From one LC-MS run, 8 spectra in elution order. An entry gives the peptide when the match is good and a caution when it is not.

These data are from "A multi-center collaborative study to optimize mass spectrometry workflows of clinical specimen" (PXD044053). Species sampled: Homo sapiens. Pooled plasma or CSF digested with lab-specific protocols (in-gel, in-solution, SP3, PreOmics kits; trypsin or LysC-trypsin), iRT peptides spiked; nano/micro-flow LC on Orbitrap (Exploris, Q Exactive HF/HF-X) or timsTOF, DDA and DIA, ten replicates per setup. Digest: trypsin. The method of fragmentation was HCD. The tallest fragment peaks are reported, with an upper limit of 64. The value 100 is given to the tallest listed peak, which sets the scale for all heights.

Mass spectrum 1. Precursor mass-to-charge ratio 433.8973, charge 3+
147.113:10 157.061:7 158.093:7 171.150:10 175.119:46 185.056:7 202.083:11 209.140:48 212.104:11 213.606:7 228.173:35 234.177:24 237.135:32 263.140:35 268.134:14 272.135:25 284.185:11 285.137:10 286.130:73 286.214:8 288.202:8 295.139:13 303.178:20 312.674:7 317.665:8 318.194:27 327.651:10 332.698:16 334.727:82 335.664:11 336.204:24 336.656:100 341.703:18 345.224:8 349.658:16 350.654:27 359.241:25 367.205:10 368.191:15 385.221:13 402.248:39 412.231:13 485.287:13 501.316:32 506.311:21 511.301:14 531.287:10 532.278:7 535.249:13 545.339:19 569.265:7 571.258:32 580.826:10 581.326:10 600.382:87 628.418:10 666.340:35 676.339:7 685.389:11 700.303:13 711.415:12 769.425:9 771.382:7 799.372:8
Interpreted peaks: none
First choice: unassigned

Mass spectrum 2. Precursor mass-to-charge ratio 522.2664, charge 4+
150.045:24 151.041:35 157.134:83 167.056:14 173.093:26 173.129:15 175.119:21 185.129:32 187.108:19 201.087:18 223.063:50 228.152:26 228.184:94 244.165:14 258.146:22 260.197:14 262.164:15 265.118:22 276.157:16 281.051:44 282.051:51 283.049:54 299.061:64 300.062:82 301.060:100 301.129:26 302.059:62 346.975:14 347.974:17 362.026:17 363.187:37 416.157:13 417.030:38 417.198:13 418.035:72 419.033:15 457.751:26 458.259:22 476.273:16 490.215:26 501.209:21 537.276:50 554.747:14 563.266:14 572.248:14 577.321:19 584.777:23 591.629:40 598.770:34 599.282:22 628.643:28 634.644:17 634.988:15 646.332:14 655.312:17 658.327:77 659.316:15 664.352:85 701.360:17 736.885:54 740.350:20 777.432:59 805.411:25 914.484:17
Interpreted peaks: 276.157 [y2], 363.187 [y3], 476.273 [y4], 577.321 [y5], 664.352 [y6], 777.432 [y7], 914.484 [y8], 457.751 [y8²⁺], 701.360 [y12²⁺], 736.885 [y13²⁺], 805.411 [y14²⁺], 537.276 [y14³⁺], 591.629 [y15³⁺], 634.644 [y16³⁺], 658.327 [y17³⁺], 185.129 [b2], 655.312 [b11²⁺], 258.146 [y2-H2O], 173.093 [y3-H2O²⁺], 458.259 [y4-H2O], 646.332 [y6-H2O], 157.134 [a2], 501.209 [internal AEYH]
First choice: LAEYHAK[Carboxymethyl]ATEHLSTLSEK
Assignment confidence: more likely than not

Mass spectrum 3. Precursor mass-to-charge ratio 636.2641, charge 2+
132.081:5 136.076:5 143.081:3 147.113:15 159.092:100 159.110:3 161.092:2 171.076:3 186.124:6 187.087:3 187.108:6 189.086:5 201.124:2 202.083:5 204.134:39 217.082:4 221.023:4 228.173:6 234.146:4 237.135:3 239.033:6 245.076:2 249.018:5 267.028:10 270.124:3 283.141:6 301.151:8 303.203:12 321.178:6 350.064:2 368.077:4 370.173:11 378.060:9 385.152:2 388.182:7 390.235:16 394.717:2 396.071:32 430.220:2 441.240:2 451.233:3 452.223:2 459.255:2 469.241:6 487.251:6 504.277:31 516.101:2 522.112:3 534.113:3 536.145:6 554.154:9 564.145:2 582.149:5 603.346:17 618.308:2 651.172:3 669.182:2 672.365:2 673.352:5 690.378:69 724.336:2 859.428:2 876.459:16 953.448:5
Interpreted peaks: 147.113 [y1], 204.134 [y2], 303.203 [y3], 390.235 [y4], 504.277 [y5], 603.346 [y6], 690.378 [y7], 876.459 [y8], 267.028 [b2], 396.071 [b3], 582.149 [b4], 669.182 [b5], 186.124 [y2-H2O], 187.108 [y2-NH3], 487.251 [y5-NH3], 672.365 [y7-H2O], 673.352 [y7-NH3], 859.428 [y8-NH3], 430.220 [y8-NH3²⁺], 249.018 [b2-H2O], 378.060 [b3-H2O], 564.145 [b4-H2O], 651.172 [b5-H2O], 239.033 [a2], 368.077 [a3], 554.154 [a4], 202.083 [internal NS], 217.082 [internal DE-CO], 245.076 [internal DE], 283.141 [internal SVN-H2O], 301.151 [internal SVN], 388.182 [internal SVNS], 159.092 [imm W]
First choice: C[Trioxidation]DEWSVNSVGK
Assignment confidence: highly likely

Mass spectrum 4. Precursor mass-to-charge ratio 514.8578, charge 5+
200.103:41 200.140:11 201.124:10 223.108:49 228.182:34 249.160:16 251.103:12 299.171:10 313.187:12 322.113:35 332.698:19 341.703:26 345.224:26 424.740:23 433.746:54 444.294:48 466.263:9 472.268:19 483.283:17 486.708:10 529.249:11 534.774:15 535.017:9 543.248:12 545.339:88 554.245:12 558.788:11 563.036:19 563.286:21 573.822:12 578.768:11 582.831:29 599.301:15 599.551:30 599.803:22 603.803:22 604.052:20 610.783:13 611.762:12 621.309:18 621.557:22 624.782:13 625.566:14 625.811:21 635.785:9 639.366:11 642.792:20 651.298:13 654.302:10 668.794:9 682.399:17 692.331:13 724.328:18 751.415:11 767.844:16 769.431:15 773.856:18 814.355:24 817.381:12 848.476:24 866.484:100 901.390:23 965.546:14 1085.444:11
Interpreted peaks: 817.381 [y15²⁺], 332.698 [b6²⁺]
First choice: HEVKIGLGTDVAGGYSYSM[Oxidation]LDAIR via the M+2 peak
Assignment confidence: less likely
Other possibilities: DGAAMYSLINALSTNREMSEKIR [less likely]
More than one peptide fits the precursor and some of the fragments.

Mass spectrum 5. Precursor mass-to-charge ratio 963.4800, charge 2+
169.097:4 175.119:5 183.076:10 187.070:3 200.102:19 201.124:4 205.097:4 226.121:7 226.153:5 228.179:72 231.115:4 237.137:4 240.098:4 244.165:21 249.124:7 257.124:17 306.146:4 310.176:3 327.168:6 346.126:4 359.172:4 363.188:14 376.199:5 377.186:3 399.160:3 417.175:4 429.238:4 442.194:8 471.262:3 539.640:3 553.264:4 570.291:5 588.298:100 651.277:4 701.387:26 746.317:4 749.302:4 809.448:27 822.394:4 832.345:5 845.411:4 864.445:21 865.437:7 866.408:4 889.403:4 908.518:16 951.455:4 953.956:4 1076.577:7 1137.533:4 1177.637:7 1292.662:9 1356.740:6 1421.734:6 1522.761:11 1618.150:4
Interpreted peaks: none
First choice: no peptide assigned

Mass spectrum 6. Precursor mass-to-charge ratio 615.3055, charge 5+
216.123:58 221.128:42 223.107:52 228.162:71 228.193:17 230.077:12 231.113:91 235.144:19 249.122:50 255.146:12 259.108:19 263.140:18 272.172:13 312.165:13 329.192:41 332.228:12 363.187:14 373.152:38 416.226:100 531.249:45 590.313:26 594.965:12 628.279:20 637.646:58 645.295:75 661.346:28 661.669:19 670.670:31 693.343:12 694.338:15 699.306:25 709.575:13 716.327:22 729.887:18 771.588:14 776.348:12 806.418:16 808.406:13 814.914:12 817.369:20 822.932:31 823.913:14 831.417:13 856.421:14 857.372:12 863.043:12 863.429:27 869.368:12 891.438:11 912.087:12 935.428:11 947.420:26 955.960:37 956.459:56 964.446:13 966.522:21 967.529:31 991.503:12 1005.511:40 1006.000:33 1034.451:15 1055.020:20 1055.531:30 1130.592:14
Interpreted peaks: 272.172 [y2], 329.192 [y3], 416.226 [y4], 531.249 [y5], 645.295 [y6], 716.327 [y7], 817.369 [y8], 964.446 [y9], 693.343 [b5], 806.418 [b6], 863.429 [b7], 891.438 [b15²⁺], 955.960 [b16²⁺], 637.646 [b16³⁺], 1005.511 [b17²⁺], 670.670 [b17³⁺], 1055.020 [b18²⁺], 255.146 [y2-NH3], 312.165 [y3-NH3], 628.279 [y6-NH3], 699.306 [y7-NH3], 947.420 [y9-NH3], 223.107 [a2], 221.128 [internal FT-CO], 230.077 [internal ND], 231.113 [internal FT-H2O], 249.122 [internal FT], 956.459 [b16²⁺+i], 1055.531 [b18²⁺+i]
First choice: SYWK[Carbamidomethyl]ALGISPFHEHAEVVFTANDSGPR
Assignment confidence: about even
Other possibilities: [Carbamidomethyl]-SYWKALGISPFHEHAEVVFTANDSGPR [less likely]
Too few site-determining ions to place the modification firmly.

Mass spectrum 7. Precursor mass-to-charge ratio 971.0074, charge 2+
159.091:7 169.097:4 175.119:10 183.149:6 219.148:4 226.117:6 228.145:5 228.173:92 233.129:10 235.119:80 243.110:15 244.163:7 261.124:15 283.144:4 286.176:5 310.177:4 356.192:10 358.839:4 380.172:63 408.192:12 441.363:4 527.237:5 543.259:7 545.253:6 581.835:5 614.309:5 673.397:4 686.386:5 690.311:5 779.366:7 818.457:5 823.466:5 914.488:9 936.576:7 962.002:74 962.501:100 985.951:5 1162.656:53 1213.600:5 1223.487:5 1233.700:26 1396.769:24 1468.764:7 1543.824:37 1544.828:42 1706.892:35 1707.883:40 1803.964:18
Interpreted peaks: 175.119 [y1], 823.466 [y6], 936.576 [y7], 1162.656 [y9], 581.835 [y9²⁺], 1233.700 [y10], 1396.769 [y11], 1543.824 [y12], 1706.892 [y13], 1803.964 [y14], 235.119 [b2], 545.253 [b4], 779.366 [b6], 380.172 [b3-H2O], 527.237 [b4-H2O], 690.311 [b5-H2O], 1213.600 [b10-H2O], 962.002 [parent-H2O²⁺], 962.501 [parent-NH3²⁺], 169.097 [internal AP], 233.129 [internal PY-CO], 261.124 [internal PY], 408.192 [internal PYF], 1544.828 [y12+i], 1707.883 [y13+i]
First choice: HPYFYAPELLFFAK[Acetyl]R
Assignment confidence: highly likely

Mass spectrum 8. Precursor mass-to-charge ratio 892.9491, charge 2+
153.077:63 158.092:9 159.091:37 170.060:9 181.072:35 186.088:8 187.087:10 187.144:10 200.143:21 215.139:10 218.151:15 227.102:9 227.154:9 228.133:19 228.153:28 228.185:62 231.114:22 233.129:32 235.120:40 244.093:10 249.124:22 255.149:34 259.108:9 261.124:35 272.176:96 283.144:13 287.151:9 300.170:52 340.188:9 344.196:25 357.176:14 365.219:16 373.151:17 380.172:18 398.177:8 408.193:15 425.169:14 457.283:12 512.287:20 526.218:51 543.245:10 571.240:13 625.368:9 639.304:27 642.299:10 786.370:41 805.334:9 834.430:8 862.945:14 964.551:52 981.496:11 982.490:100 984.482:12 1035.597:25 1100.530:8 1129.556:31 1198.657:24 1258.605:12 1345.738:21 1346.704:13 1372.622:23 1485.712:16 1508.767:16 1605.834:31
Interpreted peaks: 425.169 [y3], 526.218 [y4], 639.304 [y5], 786.370 [y6], 982.490 [y8], 1129.556 [y9], 1258.605 [y10], 1485.712 [y12], 300.170 [b2], 272.176 [a2], 344.196 [internal FPV], 357.176 [internal LNE], 457.283 [internal PVFI], 159.091 [imm W]
First choice: WLLNEFPVFITM[Dioxidation]DK
Assignment confidence: highly likely